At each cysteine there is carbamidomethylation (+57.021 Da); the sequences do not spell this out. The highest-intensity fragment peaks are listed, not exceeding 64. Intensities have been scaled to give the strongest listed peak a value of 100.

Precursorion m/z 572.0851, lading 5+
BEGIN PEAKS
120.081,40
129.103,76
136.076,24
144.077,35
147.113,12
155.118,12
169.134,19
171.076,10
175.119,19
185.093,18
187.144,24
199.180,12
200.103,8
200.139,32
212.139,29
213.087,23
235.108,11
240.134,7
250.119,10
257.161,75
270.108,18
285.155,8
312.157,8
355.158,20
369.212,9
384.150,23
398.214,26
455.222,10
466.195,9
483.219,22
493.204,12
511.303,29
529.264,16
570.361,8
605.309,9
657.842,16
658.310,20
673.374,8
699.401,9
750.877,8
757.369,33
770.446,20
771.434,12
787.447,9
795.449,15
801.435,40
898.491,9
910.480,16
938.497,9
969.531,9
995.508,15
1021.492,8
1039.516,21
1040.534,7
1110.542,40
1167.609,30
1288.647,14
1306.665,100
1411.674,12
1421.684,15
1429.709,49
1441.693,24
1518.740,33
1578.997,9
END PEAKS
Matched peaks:
175.119 → y1
673.374 → y5
801.435 → y7
938.497 → y8
995.508 → y9
1110.542 → y10
605.309 → y11^2
1306.665 → y12
1421.684 → y13
1518.740 → y14
658.310 → b6
757.369 → b7
1288.647 → y12-H2O
750.877 → y14-H2O^2
270.108 → int. PGD
312.157 → int. DVP
384.150 → int. PGDN
483.219 → int. PGDNV
120.081 → imm. F
First choice: VEKGEDVPGDNVVPDPVDGHGAFTHLR, probability 90%
Mods: none
Explained intensity: 36%
Cleavages seen: 12 of 26
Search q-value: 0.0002
Protein: GST C-terminal domain-containing protein (BJF96_g2439, A0A2J8DIH4)
Measured neutral mass: 2855.389 Da

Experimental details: The analysed material came from Verticillium dahliae JR2. Digestion protease: trypsin. Recorded on Q Exactive HF. Where isotope peaks gave a fragment's charge, it was converted to its singly charged m/z.